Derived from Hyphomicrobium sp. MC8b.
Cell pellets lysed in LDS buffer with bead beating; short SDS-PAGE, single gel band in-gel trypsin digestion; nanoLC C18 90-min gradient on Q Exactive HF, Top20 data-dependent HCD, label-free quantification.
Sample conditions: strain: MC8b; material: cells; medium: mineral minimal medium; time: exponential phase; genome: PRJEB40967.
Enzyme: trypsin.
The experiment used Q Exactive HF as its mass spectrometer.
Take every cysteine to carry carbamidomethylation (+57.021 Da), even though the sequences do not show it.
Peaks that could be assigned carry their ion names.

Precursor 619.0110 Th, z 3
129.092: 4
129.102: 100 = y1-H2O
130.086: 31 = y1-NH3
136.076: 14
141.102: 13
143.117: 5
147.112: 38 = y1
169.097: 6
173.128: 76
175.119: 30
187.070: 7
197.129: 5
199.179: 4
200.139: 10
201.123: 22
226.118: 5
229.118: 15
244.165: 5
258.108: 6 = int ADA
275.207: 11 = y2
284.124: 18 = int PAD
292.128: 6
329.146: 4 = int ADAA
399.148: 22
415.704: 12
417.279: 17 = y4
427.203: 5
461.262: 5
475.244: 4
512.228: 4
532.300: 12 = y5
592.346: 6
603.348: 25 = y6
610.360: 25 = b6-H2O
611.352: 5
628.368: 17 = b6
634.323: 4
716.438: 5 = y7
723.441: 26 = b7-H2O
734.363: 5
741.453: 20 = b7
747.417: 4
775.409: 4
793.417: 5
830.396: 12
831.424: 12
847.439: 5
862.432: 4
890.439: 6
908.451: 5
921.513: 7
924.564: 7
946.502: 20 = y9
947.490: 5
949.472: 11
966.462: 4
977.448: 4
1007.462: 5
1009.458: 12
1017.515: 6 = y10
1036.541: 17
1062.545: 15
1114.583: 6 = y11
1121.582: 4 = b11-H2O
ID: ESGLKIIPADDLADAAKK
Reliability: 99%
Competing matches: none close
Formula: C81H139N21O28
Intensity explained: 47%
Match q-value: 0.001
Order not shown by the fragments: E1-I6